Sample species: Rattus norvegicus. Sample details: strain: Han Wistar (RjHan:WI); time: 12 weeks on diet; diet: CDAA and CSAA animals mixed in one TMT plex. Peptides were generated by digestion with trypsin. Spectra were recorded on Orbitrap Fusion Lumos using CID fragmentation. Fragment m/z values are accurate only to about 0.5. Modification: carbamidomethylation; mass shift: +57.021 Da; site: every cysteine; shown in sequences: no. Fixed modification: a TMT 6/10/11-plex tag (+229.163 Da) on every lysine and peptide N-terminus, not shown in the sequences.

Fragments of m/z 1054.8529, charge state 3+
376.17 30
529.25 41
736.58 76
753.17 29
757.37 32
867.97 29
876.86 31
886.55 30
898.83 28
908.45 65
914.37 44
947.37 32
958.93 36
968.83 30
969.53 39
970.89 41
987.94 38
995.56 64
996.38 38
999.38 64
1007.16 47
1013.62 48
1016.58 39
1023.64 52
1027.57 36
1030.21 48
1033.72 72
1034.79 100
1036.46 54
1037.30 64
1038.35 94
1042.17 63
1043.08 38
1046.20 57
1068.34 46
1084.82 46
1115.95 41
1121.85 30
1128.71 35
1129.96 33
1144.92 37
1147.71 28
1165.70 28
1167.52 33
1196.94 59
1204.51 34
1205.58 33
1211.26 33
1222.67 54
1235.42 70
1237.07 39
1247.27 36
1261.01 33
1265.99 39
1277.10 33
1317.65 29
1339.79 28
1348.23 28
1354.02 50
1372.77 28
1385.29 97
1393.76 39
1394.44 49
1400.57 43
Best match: MYCDGQSESILGSLGLGLGSGDCTVK (0.90)
Modified residues: only the fixed ones
Chemical formula: C127[13C]8H222N32[15N]2O46S3
Calculated mass: 3161.5449 Da
Error: -2.5 ppm
Explained intensity: 27%
Backbone bonds with an ion: 9 of 25
From protein: Aflatoxin B1 aldehyde reductase member 2 (Akr7a2, Q8CG45)
Protein's organism: Rattus norvegicus
Observed mass: 3161.537 Da
Termini: one end was not made by the enzyme
Residues whose order the peaks leave open: M1-I10, L11-S13, L14-G15, L18-G19, G21-D22, C23-V25
Peak labels:
* 736.58 = y(4)
* 908.45 = y(6)
* 999.38 = b(17)++
* 995.56 = y(7)
* 1222.67 = y(10)
* 1394.44 = b(25)++
* 1084.82 = b(19)++
* 914.37 = b(15)++
* 1400.57 = b(10)
* 970.89 = b(16)++
* 996.38 = y(7) 13C
* 376.17 = y(1)
* 753.17 = y(13)++
* 1317.65 = y(11)-H2O
* 1372.77 = a(10)
* 1165.70 = y(9)
* 1147.71 = b(21)-H2O++ or y(9)-H2O